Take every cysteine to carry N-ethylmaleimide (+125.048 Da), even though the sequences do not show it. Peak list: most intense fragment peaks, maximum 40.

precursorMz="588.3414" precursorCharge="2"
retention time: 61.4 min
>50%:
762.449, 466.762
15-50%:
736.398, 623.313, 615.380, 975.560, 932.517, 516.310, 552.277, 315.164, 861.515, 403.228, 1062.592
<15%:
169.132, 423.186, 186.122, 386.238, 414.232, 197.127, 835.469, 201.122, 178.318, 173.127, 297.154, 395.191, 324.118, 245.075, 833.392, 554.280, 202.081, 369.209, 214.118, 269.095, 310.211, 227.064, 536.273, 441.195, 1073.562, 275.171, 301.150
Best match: LSNVFVIGAGAK
Conf.: confident, 99%
Formula: C54H90N14O15 | Intensity explained: 52% | Cleavages seen: 8 of 11 | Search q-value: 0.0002 | Order not fixed by the main ion series: G8-A9, G10-K12
Annotation: 173.13: a2; 186.12: int(NV-CO); 201.12: b2; 202.08: int(SN); 214.12: int(NV); 275.17: y3; 297.15: b3-H2O; 301.15: int(SNV); 315.16: b3; 386.24: a4; 403.23: y5; 414.23: b4; 516.31: y6; 615.38: y7; 762.45: y8; 861.52: y9; 975.56: y10; 1062.59: y11
Looks chimeric with: EDPVLAFTER (2+, m/z 588.80): 245.08: b2; 441.20: b4; 552.28: y4; 554.28: b5; 623.31: y5; 736.40: y6; 835.47: y7; 932.52: y8

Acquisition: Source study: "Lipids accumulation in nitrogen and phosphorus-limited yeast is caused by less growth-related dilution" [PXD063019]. Species in the dataset: Yarrowia lipolytica and Rhodotorula toruloides. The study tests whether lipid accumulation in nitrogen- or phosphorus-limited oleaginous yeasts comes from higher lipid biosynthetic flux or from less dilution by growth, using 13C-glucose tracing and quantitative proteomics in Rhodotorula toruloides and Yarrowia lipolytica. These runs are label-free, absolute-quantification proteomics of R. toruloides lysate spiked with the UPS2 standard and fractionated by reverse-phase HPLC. Conditions of this sample: strain: IFO0880; material: cells; method: label-free data-dependent acquisition, Orbitrap Fusion Lumos. For digestion, trypsin was used. Precursor fragmentation: HCD.